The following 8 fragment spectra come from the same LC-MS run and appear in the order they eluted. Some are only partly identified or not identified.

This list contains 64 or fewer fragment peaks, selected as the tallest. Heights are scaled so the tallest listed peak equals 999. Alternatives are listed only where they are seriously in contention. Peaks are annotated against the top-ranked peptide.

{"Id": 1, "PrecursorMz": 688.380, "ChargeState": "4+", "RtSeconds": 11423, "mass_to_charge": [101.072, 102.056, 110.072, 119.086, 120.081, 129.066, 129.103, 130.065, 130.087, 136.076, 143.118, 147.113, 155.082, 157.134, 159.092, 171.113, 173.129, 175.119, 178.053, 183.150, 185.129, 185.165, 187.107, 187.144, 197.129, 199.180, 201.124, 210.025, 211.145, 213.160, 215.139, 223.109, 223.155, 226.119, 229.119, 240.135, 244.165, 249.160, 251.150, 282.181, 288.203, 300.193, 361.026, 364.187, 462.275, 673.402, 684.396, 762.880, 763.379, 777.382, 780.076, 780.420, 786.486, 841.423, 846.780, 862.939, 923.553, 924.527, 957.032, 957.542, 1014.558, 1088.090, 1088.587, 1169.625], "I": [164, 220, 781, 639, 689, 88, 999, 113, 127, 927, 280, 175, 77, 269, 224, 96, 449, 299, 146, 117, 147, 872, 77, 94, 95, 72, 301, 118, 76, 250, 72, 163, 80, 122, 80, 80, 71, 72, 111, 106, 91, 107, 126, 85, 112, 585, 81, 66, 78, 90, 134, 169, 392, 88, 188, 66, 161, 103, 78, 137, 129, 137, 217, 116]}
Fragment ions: 101.072 imm(Q), 102.056 imm(E), 110.072 imm(H), 120.081 imm(F), 136.076 imm(Y), 143.118 int. LG-CO, 157.134 int. AL-CO, 171.113 int. LG, 173.129 int. SL-CO, 175.119 y1+, 185.129 int. AL, 185.165 a2+, 187.107 int. VS, 201.124 int. SL, 213.160 b2+, 223.155 int. LH-CO, 251.150 int. LH, 282.181 b3-H2O+, 288.203 y2+, 300.193 b3+, 364.187 int. SLY, 462.275 y8++, 673.402 y6+, 780.076 y19+++, 786.486 y7+, 846.780 y21+++, 923.553 y8+, 957.032 y16++, 957.542 y16++ iso1, 1014.558 y17++, 1088.090 y18++, 1088.587 y18++ iso1, 1169.625 y19++
Peptide matches: {"LVSLYFDTKRYQEALHLGSQLLR": "very strong, 99%"}
Modified residues: none
Theoretical neutral mass: 2749.4915 Da
Matched intensity: 65%
Protein match: 26S proteasome non-ATPase regulatory subunit 11 (PSMD11, O00231)
Protein's organism: Homo sapiens

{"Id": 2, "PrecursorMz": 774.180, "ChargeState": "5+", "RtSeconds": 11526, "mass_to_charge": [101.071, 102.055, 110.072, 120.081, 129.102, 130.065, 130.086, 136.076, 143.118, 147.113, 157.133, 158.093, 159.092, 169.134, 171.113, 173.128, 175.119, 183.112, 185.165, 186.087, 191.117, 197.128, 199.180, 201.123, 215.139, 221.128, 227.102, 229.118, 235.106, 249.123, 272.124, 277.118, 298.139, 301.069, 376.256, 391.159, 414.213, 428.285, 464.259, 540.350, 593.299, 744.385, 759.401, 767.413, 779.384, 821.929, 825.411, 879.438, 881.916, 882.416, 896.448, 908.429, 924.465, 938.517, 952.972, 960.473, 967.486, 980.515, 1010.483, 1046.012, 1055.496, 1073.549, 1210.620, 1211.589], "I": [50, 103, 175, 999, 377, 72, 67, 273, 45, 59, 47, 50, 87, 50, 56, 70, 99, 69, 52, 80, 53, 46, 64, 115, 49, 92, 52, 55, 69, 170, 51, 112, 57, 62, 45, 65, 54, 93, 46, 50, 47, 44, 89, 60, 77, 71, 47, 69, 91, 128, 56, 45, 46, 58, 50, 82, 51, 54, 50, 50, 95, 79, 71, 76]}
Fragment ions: 102.055 imm(E), 110.072 imm(H), 120.081 imm(F), 129.102 y1-H2O+, 130.086 y1-NH3+, 136.076 imm(Y), 143.118 int. AV-CO, 147.113 y1+, 158.093 int. NA-CO, 171.113 int. AV, 173.128 int. VT-CO, 183.112 int. VT-H2O, 186.087 int. NA, 201.123 int. VT, 227.102 int. PE, 229.118 int. VE, 249.123 a2+, 272.124 int. DGV, 277.118 b2+, 298.139 int. PEA, 376.256 y3+, 391.159 b3+, 414.213 int. LYH, 759.401 y7+, 821.929 y15++, 879.438 y16++, 952.972 y17++, 960.473 y9+, 1010.483 y18++, 1046.012 y19++, 1073.549 y10+, 1210.620 y11+
Peptide matches: {"FENAAAGNKPEAVEVTFADFDGVLYHISNPNGDKTK selected as M+1": "strong, 85%", "other": "very weak, 15%"}
Modified residues: none
Theoretical neutral mass: 3864.8595 Da
Matched intensity: 65%
Protein match: Actin-related protein 2/3 complex subunit 2 (ARPC2, O15144)
Protein's organism: Homo sapiens

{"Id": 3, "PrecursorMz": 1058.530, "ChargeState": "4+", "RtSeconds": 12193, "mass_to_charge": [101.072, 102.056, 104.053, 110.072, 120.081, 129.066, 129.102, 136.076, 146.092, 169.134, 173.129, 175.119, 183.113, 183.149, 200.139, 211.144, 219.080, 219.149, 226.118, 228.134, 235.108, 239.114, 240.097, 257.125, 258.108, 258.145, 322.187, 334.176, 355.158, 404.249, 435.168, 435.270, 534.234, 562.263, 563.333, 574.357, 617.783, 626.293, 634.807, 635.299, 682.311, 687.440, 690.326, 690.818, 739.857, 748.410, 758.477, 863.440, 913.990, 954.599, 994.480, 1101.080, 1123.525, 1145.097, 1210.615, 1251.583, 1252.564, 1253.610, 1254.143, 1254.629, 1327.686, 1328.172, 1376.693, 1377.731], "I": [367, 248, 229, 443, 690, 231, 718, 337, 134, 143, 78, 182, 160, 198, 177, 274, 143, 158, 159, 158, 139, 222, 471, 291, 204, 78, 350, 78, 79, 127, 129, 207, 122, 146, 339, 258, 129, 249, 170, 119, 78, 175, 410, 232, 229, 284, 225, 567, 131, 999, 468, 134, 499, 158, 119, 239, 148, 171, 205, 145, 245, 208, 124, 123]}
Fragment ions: 101.072 imm(Q), 102.056 imm(E), 104.053 imm(M), 110.072 imm(H), 120.081 imm(F), 129.102 y1-H2O+, 183.149 int. IP-CO, 200.139 int. QV-CO, 211.144 int. IP, 219.080 int. SM, 228.134 int. QV, 235.108 int. FS, 240.097 int. EQ-H2O, 257.125 int. QQ, 258.108 int. EQ, 258.145 y2-H2O+, 322.187 b3+, 334.176 int. VFS, 404.249 y3+, 435.270 b4+, 562.263 b10++, 563.333 b5+, 574.357 y5+, 617.783 b11-NH3++, 626.293 b11++, 687.440 y6+, 690.326 b12++, 739.857 b13++, 748.410 b7+, 758.477 y7+, 863.440 b8+, 913.990 y17++, 954.599 y9+, 994.480 b9+, 1123.525 b10+, 1145.097 y21++, 1210.615 y22++, 1251.583 b11+, 1254.143 y23++, 1327.686 y24++
Peptide matches: {"ALHLQGQDMEQQVVFSMSFVQ[Deamidated]GEESNDKIPVALGLKEK": "moderate, 75%", "ALHLQGQDMEQQVVFSMSFVQGEESN[Deamidated]DKIPVALGLKEK": "very weak, 20%"}
These differ only in where the modification sits.
Protein match: Interleukin-1 beta (IL1B, P01584)
Protein's organism: Homo sapiens

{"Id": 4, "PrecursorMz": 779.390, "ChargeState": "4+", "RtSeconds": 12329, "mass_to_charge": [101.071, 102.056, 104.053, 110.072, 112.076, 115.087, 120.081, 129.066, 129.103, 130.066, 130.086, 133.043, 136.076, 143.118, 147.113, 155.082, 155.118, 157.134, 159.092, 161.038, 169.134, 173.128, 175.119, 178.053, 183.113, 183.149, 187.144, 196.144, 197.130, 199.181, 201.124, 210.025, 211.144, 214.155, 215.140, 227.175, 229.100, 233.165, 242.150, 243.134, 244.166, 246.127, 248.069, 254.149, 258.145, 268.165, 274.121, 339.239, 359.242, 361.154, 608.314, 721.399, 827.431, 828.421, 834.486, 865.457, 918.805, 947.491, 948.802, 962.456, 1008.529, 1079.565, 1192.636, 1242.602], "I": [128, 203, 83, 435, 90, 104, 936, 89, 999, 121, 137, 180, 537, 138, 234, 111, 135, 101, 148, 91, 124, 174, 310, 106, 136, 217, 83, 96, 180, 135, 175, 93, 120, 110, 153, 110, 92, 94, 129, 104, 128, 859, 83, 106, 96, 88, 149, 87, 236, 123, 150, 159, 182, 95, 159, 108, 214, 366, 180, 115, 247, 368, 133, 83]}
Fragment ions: 101.071 imm(Q), 102.056 imm(E), 133.043 a1+, 175.119 y1+, 246.127 a2+, 274.121 b2+, 359.242 y3+, 361.154 b3+, 827.431 y21+++, 828.421 y7-NH3+, 947.491 y24+++
Peptide matches: {"C[Carbamidomethyl]LSC[Carbamidomethyl]ILAQQPDRLRDEELAELEDALR selected as M+1": "weak, 60%", "other": "weak, 40%"}

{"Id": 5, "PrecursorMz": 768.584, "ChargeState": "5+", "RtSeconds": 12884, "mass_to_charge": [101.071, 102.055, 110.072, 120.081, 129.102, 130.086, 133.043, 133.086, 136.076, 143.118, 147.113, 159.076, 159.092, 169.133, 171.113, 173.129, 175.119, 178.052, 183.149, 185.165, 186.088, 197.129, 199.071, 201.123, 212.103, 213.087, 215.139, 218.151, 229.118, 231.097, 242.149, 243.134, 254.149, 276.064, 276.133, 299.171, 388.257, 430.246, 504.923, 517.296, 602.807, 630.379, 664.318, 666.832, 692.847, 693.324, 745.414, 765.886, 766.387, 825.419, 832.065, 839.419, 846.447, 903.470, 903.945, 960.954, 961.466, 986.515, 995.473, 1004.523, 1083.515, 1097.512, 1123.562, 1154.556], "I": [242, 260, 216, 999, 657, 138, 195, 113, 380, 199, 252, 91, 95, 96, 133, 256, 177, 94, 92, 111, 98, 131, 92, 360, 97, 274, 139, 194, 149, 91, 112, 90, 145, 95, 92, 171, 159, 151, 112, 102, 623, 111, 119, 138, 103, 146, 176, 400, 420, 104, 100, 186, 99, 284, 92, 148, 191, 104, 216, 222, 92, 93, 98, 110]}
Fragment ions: 101.071 imm(Q), 102.055 imm(E), 120.081 imm(F), 129.102 y1-H2O+, 130.086 y1-NH3+, 133.043 imm(C(cam)), 147.113 y1+, 201.123 y2-NH3+, 218.151 y2+, 242.149 int. AVA, 299.171 int. IQG, 388.257 y4+, 517.296 y5+, 602.807 b9++, 630.379 y6+, 692.847 b11-H2O++, 745.414 y7+, 765.886 b12++, 766.387 b12++ iso1, 839.419 b13++, 846.447 y8+, 903.470 y9+, 960.954 b15++, 986.515 y10-H2O+, 1004.523 y10+, 1097.512 b17++
Peptide matches: {"KRDEKERFDPTQFQDC[Carbamidomethyl]IIQGLTETGTDLEAVAK": "strong, 90%"}
Modified residues: carbamidomethylation on C16
Theoretical neutral mass: 3837.8843 Da
Matched intensity: 57%
Protein match: eIF5-mimic protein 2 (BZW1, Q7L1Q6)
Protein's organism: Homo sapiens

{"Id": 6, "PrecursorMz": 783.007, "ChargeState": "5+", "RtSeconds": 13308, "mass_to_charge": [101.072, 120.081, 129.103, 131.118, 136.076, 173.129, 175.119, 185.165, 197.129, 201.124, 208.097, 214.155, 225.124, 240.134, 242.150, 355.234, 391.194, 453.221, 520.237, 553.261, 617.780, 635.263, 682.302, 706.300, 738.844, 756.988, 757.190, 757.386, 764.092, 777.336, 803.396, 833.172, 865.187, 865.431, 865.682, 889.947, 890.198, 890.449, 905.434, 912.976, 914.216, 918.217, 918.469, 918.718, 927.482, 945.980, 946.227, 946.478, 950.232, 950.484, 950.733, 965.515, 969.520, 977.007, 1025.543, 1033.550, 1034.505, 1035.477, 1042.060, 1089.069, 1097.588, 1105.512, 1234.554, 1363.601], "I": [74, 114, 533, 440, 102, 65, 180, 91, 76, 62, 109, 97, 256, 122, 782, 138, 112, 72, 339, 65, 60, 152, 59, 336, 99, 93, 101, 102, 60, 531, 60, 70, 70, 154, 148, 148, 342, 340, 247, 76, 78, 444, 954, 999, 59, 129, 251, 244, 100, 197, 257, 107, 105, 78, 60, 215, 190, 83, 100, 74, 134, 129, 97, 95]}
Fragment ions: 101.072 imm(Q), 175.119 y1+, 214.155 a2+, 225.124 b2-NH3+, 242.150 b2+, 355.234 b3+, 391.194 y3+, 453.221 y8++, 520.237 y4+, 553.261 y10++, 617.780 y11++, 635.263 y5+, 682.302 y12++, 706.300 y6+, 738.844 y13++, 777.336 y7+, 905.434 y8+, 1033.550 b18++, 1105.512 y10+, 1234.554 y11+, 1363.601 y12+
Peptide matches: {"IQLVEEELDRAQERLATALQKLEEAEKAADESER": "strong, 90%"}
Modified residues: none
Theoretical neutral mass: 3909.9920 Da
Matched intensity: 34%

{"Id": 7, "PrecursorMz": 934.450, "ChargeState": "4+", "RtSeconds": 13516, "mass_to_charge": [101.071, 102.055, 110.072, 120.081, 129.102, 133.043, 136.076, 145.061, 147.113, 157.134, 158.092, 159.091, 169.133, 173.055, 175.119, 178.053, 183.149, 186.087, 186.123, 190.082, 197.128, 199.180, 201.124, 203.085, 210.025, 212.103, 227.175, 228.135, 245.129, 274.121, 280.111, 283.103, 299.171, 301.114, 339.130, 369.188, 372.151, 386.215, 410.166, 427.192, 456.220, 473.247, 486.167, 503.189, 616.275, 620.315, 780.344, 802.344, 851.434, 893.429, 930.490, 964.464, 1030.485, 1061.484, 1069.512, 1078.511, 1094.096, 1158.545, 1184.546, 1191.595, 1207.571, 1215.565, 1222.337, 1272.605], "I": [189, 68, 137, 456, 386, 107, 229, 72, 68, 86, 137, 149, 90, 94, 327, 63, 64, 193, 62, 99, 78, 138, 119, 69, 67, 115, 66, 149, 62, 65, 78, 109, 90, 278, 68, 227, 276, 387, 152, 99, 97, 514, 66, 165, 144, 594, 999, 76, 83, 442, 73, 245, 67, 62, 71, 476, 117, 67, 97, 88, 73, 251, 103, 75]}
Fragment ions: 101.071 imm(Q), 102.055 imm(E), 110.072 imm(H), 120.081 imm(F), 133.043 imm(C(cam)), 136.076 imm(Y), 145.061 a2+, 158.092 y1-NH3+, 159.091 imm(W), 173.055 b2+, 175.119 y1+, 186.087 int. GQ, 186.123 int. GK, 199.180 int. II-CO, 203.085 int. AM, 212.103 int. PN, 227.175 int. II, 228.135 int. LN, 274.121 int. LC[Carbamidomethyl], 283.103 b3-H2O+, 299.171 int. INA, 301.114 b3+, 369.188 y3-NH3+, 372.151 b4+, 386.215 y3+, 456.220 y4-NH3+, 473.247 y4+, 486.167 b5-NH3+, 503.189 b5+, 616.275 b6+, 620.315 y5+, 780.344 y6+, 893.429 y7+, 964.464 y8+, 1061.484 y9-NH3+, 1078.511 y9+, 1191.595 y10+, 1215.565 b22++
Peptide matches: {"DGQAMLWDLNEGKHLYTLDGGDIINALC[Carbamidomethyl]FSPNR selected as M+1": "strong, 90%"}
Modified residues: carbamidomethylation on C28
Theoretical neutral mass: 3732.7665 Da
Matched intensity: 77%
Protein match: Small ribosomal subunit protein RACK1 (RACK1, P63244)
Protein's organism: Homo sapiens

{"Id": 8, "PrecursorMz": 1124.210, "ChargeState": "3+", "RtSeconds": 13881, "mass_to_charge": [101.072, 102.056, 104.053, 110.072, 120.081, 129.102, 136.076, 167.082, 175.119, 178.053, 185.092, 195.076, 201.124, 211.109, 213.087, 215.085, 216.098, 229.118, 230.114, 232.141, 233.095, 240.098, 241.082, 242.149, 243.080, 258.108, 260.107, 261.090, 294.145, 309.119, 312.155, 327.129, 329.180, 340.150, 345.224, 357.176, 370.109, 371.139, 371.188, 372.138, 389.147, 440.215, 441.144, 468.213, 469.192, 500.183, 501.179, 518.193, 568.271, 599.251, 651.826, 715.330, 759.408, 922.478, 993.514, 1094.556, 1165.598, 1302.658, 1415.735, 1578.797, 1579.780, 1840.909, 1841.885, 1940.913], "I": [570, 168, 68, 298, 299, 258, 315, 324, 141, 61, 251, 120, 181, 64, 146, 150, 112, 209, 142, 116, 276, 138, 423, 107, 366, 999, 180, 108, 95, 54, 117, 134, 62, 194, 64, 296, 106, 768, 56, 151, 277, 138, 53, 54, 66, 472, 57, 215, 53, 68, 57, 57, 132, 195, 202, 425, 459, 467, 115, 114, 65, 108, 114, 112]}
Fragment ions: 101.072 imm(Q), 102.056 a1+, 104.053 imm(M), 110.072 imm(H), 120.081 imm(F), 136.076 imm(Y), 175.119 y1+, 201.124 int. EV-CO, 211.109 int. EV-H2O, 216.098 int. TN, 229.118 int. EV, 230.114 int. QE-CO, 232.141 y2+, 233.095 a2+, 240.098 int. QE-H2O, 242.149 int. LQ, 243.080 b2-H2O+, 258.108 int. QE, 260.107 int. MQ, 261.090 b2+, 329.180 int. TNL, 345.224 y3+, 357.176 int. QEV, 371.139 b3-H2O+, 389.147 b3+, 500.183 b4-H2O+, 518.193 b4+, 599.251 b5-H2O+, 651.826 y12++, 759.408 y7+, 922.478 y8+, 993.514 y9+, 1094.556 y10+, 1165.598 y11+, 1302.658 y12+, 1415.735 y13+, 1578.797 y14+, 1840.909 y16+
Peptide matches: {"EMQEVETNLQEVVFDYLHATAYQNTALGR selected as M+1": "strong, 90%"}
Modified residues: none
Theoretical neutral mass: 3368.5983 Da
Matched intensity: 73%
Protein match: Mitochondrial-processing peptidase subunit beta (PMPCB, O75439)
Protein's organism: Homo sapiens

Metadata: The sample was sourced from Homo sapiens. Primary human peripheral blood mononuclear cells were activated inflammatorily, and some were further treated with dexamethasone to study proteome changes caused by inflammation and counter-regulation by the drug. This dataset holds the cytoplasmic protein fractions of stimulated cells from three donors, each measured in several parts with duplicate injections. Recorded for this sample: material: peripheral blood mononuclear cells; treatment: inflammatory stimulation; extract: cytoplasmic protein fraction; method: Q Exactive, shotgun LC-MS/MS. The proteins had been digested by trypsin. Fragmentation | HCD.